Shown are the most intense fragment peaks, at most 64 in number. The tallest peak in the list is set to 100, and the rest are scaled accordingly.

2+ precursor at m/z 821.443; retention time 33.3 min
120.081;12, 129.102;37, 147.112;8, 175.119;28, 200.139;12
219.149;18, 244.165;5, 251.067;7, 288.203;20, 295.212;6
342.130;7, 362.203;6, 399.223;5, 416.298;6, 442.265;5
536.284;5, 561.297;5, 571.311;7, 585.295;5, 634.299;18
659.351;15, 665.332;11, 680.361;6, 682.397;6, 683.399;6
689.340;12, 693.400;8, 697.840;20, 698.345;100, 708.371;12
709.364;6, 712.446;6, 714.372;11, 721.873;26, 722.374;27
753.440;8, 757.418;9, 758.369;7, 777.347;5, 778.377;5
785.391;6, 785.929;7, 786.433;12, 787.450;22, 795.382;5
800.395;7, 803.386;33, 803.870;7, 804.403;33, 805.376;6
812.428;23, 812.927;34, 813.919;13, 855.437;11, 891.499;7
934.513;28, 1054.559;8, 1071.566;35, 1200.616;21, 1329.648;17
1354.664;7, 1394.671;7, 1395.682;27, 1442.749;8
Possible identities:
1. AKLEEHFKNQELR, secure, 99%
Modifications: none
Formula: C72H116N22O22
Calculated monoisotopic mass: 1640.8635 Da
Cleavages seen: 10 of 12
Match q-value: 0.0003
Organism: Homo sapiens
Measured neutral mass: 1640.871 Da
Residues whose order the peaks leave open: N9-E11
What each peak is: y8 = 1071.566; prec-NH3^2 = 812.927; y7 = 934.513; y1 = 175.119; y11^2 13C = 722.374; y11^2 = 721.873; prec-H2O^2 = 812.428; y6 = 787.450; y9 = 1200.616; y2 = 288.203; y10 = 1329.648; y5 = 659.351; y12^2 13C = 786.433; b6 = 708.371; imm. F = 120.081; b2 = 200.139; y10^2 = 665.332; b7 = 855.437; y11 = 1442.749; y8-NH3 = 1054.559; b5 = 571.311; y12^2 = 785.929; b11 = 1354.664; b3-H2O = 295.212; y8^2 = 536.284; b4 = 442.265

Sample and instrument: Derived from Homo sapiens. The sample: strain: HSkMC; material: skeletal muscle cells; genotype: overexpression of Flag-tagged cFeimin; treatment: adenoviral infection; bait Flag-cFeimin; time: 48 h differentiation; extract: anti-Flag (DYKDDDK) agarose pull-down; fraction: gel region 75-150 kDa. Proteins were subjected to digestion with trypsin. Instrument = Orbitrap Fusion; fragmentation = HCD.